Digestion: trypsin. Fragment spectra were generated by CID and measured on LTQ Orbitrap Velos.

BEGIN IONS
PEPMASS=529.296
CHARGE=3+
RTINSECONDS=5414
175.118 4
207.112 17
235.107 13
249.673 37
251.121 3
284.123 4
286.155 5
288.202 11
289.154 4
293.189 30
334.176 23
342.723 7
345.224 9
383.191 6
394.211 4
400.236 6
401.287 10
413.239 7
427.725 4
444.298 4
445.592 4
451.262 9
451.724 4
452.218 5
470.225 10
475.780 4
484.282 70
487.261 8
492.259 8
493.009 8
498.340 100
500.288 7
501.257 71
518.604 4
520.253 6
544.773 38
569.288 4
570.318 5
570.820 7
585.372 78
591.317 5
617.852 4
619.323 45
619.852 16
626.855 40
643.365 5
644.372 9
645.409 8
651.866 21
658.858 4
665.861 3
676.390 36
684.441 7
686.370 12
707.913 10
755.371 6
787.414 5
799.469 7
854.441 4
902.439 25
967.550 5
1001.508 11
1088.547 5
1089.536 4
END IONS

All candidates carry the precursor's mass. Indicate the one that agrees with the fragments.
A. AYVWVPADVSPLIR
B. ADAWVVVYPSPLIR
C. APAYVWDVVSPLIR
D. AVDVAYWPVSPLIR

A: AYVWVPADVSPLIR. The b and y ion matches total 23 for A, 9 for B, 12 for C and 13 for D.

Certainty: 99%
Ion assignments: 175.118 [y1+]; 207.112 [a2+]; 235.107 [b2+]; 249.673 [y4++]; 284.123 [int(PAD)]; 286.155 [int(VW)]; 288.202 [y2+]; 293.189 [y5++]; 334.176 [b3+]; 342.723 [y6++]; 383.191 [int(VPAD)]; 400.236 [y7++]; 401.287 [y3+]; 451.262 [y12+++]; 470.225 [int(PADVS)]; 484.282 [y9++]; 492.259 [a4+]; 498.340 [y4+]; 520.253 [b4+]; 585.372 [y5+]; 617.852 [y11-H2O++]; 619.323 [b5+]; 626.855 [y11++]; 676.390 [y12++]; 684.441 [y6+]; 787.414 [b7+]; 799.469 [y7+]; 902.439 [b8+]; 967.550 [y9+]; 1001.508 [b9+]; 1088.547 [b10+]